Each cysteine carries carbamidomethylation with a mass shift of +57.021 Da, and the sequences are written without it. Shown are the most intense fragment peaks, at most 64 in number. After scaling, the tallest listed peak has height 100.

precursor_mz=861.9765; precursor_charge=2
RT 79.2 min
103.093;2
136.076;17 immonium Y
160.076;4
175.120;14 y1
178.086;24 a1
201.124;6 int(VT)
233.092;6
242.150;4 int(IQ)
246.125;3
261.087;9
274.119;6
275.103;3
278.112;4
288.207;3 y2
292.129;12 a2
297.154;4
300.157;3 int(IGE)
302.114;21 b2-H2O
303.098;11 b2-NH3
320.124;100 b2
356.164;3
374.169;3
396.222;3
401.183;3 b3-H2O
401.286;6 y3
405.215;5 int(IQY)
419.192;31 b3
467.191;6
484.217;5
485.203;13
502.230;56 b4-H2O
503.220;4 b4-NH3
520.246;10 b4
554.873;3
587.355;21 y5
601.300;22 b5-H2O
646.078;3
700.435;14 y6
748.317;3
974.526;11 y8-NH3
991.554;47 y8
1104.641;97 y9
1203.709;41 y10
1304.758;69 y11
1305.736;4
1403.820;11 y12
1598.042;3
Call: (ac)-YNVTVIQYIGELLR
Confidence: 0.80

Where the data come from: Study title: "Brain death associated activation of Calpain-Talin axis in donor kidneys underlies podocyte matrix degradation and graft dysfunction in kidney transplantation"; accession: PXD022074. Taxonomy: Homo sapiens. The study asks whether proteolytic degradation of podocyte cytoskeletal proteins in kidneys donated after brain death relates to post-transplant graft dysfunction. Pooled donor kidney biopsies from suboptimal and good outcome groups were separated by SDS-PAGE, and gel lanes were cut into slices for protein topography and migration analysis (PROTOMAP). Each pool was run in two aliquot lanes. Experimental condition: run type: fraction series; material: kidney cortex biopsy, pooled; fraction: gel slice 11. Proteins were digested with trypsin. The experiment used Q Exactive HF as its mass spectrometer.